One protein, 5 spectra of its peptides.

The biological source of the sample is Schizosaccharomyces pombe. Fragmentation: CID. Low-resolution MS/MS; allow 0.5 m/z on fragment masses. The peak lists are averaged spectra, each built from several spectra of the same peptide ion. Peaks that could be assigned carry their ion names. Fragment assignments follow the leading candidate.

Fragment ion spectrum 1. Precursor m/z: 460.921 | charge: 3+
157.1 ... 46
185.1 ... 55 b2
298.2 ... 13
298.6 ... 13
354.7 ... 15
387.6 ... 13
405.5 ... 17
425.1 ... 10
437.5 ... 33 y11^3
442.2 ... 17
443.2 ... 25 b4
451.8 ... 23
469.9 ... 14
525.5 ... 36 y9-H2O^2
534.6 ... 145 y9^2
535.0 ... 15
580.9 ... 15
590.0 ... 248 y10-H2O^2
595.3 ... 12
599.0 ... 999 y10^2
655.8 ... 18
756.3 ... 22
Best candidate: ALEEETIGHLLR
Confidence: secure, 99%

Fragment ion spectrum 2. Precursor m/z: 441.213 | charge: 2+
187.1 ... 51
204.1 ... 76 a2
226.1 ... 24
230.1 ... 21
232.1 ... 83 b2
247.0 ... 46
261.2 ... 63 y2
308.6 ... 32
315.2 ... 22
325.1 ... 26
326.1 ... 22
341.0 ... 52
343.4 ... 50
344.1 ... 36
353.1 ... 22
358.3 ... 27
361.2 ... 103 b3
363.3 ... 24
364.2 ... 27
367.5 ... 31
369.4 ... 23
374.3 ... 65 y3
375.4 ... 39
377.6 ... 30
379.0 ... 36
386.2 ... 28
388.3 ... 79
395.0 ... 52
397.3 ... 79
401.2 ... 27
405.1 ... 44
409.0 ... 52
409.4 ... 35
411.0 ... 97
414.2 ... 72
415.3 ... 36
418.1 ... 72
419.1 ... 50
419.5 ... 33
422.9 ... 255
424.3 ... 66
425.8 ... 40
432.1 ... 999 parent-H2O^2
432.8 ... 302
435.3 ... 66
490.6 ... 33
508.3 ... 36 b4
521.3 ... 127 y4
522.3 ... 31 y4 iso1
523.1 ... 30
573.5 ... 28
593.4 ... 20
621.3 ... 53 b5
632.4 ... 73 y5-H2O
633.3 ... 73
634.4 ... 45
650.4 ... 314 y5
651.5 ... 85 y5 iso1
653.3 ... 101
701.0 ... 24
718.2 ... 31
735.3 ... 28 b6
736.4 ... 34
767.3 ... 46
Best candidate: C[+57.0215]AEFINK
Confidence: secure, 98%

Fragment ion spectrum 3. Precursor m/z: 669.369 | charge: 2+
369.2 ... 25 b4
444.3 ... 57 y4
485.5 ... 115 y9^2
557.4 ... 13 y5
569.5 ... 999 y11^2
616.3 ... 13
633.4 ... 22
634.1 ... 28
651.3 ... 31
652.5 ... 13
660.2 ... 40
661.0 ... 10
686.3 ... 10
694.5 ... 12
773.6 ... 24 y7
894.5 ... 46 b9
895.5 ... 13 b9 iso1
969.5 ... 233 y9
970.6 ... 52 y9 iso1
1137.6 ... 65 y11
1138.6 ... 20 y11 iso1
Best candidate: AEPAPVSEIPLSK
Confidence: secure, 99%

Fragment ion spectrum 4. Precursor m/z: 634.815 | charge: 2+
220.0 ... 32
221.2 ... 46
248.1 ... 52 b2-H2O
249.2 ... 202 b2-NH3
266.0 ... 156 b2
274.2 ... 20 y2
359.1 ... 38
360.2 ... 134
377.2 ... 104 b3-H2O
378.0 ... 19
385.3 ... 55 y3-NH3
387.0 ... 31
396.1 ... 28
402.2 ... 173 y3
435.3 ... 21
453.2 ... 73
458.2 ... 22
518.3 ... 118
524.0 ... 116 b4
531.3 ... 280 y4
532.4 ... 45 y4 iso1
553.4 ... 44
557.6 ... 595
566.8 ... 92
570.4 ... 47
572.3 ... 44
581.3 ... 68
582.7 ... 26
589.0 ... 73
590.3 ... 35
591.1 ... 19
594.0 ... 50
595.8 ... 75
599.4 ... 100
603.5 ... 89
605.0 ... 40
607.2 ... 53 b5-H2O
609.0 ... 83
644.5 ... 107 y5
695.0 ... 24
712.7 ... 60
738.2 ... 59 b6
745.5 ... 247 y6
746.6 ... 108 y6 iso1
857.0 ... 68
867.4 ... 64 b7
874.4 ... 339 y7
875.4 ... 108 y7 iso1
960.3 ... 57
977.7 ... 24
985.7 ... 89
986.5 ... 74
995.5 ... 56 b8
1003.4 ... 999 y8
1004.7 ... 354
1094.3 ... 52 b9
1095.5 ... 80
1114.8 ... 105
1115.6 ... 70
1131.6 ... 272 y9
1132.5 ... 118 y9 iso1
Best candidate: HQEETLEQVR
Confidence: secure, 99%

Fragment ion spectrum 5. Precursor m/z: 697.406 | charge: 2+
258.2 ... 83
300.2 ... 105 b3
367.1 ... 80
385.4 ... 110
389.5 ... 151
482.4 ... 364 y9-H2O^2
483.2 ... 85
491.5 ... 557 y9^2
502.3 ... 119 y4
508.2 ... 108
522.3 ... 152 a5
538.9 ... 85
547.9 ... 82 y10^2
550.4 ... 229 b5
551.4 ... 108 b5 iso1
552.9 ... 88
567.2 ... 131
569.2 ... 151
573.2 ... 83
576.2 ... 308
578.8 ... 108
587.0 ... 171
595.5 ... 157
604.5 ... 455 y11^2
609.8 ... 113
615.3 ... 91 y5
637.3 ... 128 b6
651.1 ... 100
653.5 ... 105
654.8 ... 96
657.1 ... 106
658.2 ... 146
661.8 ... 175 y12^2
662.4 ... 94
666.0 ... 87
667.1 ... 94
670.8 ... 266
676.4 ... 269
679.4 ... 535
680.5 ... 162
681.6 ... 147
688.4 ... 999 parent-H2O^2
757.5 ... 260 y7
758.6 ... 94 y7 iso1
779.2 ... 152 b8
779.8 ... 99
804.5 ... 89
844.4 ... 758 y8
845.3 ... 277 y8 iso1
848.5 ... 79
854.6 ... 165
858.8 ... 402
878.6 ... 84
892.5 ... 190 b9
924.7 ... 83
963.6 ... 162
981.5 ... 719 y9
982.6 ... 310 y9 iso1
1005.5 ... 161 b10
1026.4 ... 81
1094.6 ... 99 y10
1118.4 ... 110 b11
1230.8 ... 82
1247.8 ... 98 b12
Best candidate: ADLLHSAAILLEK
Confidence: secure, 99%

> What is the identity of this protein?
Pre-mRNA-splicing factor brr2 (brr2, Q9UT24).